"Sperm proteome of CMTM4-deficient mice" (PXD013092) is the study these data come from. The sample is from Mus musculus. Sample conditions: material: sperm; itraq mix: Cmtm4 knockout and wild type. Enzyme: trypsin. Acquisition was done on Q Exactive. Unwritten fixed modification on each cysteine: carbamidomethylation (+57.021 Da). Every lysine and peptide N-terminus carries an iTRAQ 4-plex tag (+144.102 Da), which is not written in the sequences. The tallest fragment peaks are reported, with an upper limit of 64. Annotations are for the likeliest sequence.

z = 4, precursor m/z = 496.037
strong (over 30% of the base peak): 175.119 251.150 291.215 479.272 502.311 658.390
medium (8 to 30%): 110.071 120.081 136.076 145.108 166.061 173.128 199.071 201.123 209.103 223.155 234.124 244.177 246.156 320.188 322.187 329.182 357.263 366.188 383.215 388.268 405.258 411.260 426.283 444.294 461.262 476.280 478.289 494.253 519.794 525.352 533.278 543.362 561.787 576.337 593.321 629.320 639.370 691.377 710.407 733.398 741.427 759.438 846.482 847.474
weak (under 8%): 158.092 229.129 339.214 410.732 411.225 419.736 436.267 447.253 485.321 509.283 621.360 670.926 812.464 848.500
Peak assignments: 291.215 [y1 +K], 405.258 [y2 +N], 502.311 [y3 +P], 639.370 [y4 +H], 320.188 [y4²⁺], 710.407 [y5 +A], 419.736 [y6²⁺ +Q], 476.280 [y7²⁺ +I], 519.794 [y8²⁺ +S], 576.337 [y9²⁺ +L], 244.177 [b1 +V], 357.263 [b2 +L], 444.294 [b3 +S], 543.362 [b4 +V], 658.390 [b5 +D], 759.438 [b6 +T], 621.360 [y4-H2O], 411.225 [y6-NH3²⁺], 426.283 [b3-H2O], 525.352 [b4-H2O], 741.427 [b6-H2O], 812.464 [b7-H2O], 329.182 [int SIQ], 110.071 [immonium H], 145.108 [whole tag]
First choice: VLSVDTALSIQAHPNK
Confidence: very high
Modifications: only the fixed ones
Calculated mass: 1980.1248 Da
Cleavages seen: 15 of 15
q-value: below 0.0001
Protein: Mannose-6-phosphate isomerase (Mpi, Q924M7)
Protein positions: 100-115
Measured neutral mass: 1980.119 Da
Order taken from the database: none